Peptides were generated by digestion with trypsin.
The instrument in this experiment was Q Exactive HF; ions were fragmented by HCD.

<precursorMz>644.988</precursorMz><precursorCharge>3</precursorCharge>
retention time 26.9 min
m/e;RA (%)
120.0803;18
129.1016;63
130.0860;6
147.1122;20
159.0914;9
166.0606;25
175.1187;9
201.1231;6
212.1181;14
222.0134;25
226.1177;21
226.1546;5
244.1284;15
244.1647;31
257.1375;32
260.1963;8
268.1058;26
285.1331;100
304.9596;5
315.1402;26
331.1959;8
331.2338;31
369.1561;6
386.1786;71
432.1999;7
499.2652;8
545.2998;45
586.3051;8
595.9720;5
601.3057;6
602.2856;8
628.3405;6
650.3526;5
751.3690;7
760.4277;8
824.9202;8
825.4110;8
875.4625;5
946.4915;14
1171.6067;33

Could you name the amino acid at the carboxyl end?
R = arginine.

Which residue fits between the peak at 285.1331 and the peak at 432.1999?
The peaks are 147.0668 apart, matching phenylalanine (F) with residue mass 147.0684.

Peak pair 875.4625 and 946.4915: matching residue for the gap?
Gap: 71.0290 | Match: alanine (A) | Residue mass: 71.0371

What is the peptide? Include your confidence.
* FHFSDKPQADSKPVSSR	99%

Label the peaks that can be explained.
285.1331 b2, 545.2998 y5, 1171.6067 y11, 257.1375 a2, 120.0803 imm F, 946.4915 y9, 175.1187 y1, 824.9202 y15 2+, 760.4277 y7, 586.3051 y11 2+, 432.1999 b3, 751.3690 y14 2+, 650.3526 y12 2+, 875.4625 y8

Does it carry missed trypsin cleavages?
No missed cleavages.

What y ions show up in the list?
y1, y5, y7, y8, y9, y11, y12, y14 and y15.